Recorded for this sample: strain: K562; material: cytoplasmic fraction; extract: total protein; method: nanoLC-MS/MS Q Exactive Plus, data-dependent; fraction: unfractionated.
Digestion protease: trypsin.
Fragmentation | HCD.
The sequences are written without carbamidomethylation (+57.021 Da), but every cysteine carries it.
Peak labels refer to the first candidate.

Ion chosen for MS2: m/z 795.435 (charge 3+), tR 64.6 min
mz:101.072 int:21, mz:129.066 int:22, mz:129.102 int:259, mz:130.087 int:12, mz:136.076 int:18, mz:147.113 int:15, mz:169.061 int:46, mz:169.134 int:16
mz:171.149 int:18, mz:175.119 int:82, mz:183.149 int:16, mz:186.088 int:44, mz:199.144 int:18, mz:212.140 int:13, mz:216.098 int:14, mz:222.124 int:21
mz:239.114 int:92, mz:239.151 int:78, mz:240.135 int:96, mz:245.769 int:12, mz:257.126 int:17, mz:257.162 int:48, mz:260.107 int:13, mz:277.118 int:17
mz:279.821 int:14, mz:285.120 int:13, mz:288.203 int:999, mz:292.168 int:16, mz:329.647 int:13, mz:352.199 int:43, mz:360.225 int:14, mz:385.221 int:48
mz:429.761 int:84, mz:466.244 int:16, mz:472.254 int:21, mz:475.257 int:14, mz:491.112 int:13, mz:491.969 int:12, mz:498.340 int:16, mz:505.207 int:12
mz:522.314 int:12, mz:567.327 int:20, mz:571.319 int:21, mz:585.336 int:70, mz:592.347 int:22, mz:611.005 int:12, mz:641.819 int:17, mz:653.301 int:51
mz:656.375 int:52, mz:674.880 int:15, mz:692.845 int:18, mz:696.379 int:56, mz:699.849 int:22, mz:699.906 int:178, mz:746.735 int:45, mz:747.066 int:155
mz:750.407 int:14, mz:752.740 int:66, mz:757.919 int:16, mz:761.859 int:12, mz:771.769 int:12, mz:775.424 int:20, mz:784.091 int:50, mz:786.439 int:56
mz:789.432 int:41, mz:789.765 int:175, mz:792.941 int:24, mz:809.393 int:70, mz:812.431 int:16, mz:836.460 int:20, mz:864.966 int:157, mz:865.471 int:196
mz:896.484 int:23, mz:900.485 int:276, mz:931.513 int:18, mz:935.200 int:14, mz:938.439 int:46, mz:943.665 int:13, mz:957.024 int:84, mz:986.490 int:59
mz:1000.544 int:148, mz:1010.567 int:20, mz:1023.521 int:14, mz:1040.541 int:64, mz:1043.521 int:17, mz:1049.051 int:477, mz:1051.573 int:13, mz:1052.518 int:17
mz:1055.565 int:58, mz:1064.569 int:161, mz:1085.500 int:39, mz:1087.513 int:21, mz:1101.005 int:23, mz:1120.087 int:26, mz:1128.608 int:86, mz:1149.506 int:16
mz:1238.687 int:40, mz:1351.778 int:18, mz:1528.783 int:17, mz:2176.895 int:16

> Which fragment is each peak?
101.072 is Imm-Q, 129.066 is AG internal, 175.119 is y1, 216.098 is QS internal, 239.151 is b2-H2O, 240.135 is b2-NH3, 257.126 is QQ internal, 257.162 is b2, 288.203 is y2, 385.221 is b3, 429.761 is y7++, 472.254 is b4, 567.327 is b5-H2O, 585.336 is b5, 592.347 is y10++, 656.375 is b6, 699.906 is y12++, 752.740 is y21+++, 789.432 is p-H2O+++, 789.765 is p-NH3+++, 792.941 is y14++, 836.460 is y15++, 864.966 is y16++, 865.471 is y16++ isotope, 900.485 is y17++, 957.024 is y18++, 986.490 is b10, 1000.544 is y19++, 1040.541 is b20-NH3++, 1049.051 is b20++, 1055.565 is y20-H2O++, 1064.569 is y20++, 1120.087 is y21-NH3++, 1128.608 is y21++

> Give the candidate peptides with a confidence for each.
  KQQSIAGSADSKPIDVSRLDLR (near certain, 99%)